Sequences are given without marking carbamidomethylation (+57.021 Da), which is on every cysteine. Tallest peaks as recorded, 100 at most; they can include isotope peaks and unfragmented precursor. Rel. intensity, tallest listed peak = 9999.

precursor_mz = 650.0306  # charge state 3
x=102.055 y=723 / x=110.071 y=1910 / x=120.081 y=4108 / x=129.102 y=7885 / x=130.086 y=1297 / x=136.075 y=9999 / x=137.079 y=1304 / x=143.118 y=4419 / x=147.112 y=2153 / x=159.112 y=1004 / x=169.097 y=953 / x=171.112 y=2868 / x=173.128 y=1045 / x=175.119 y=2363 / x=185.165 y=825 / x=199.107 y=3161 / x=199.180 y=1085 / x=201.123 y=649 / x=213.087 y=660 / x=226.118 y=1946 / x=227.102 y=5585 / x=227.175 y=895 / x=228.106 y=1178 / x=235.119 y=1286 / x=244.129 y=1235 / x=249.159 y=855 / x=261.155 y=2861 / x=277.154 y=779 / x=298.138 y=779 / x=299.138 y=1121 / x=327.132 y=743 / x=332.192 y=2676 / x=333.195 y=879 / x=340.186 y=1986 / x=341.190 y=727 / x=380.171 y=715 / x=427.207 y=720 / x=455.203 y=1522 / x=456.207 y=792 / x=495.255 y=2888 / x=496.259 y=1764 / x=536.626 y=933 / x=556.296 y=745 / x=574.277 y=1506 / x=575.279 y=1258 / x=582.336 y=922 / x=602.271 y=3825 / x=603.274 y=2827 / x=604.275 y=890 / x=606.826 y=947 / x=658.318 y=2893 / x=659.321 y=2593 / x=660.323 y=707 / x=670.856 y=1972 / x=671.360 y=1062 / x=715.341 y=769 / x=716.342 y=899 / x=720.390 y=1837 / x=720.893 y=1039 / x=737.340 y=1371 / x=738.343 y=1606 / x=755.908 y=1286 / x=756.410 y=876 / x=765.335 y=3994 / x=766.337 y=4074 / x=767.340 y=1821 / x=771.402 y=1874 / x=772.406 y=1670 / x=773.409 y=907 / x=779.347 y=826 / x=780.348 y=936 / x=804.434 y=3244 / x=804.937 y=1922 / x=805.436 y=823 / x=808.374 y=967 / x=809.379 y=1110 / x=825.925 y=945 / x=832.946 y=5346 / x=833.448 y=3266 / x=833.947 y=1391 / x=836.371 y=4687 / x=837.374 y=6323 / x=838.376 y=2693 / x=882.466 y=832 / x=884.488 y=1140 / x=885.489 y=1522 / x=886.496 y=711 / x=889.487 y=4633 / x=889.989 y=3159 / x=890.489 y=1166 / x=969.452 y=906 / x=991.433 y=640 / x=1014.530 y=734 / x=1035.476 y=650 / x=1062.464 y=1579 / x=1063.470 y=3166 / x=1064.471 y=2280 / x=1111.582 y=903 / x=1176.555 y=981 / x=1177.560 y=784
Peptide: AVLGPAVQLLPWQREDR
Confidence: 99%
Modified residues: none
Calculated monoisotopic mass: 1947.0690 Da
Mass error: +0.5 ppm
Measured neutral mass: 1947.070 Da
Order not shown by the fragments: A1-V2, L9-D16
Identified fragments: y1 (175.119), y9^2 (606.826), y10^2 (670.856), y11^2 (720.390), y12^2 (755.908), y13^2 (804.434), y14^2 (832.946), y15^2 (889.487), b2 (171.112), y7-NH3 (969.452), a2 (143.118), imm(E) (102.055), y10^2 iso1 (671.360), y11^2 iso1 (720.893), y12^2 iso1 (756.410), y13^2 iso1 (804.937), y13^2 iso2 (805.436), y14^2 iso1 (833.448), y14^2 iso2 (833.947), y15^2 iso1 (889.989), y15^2 iso2 (890.489)

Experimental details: Cleavage enzyme: trypsin. MS instrument: Q Exactive HF-X.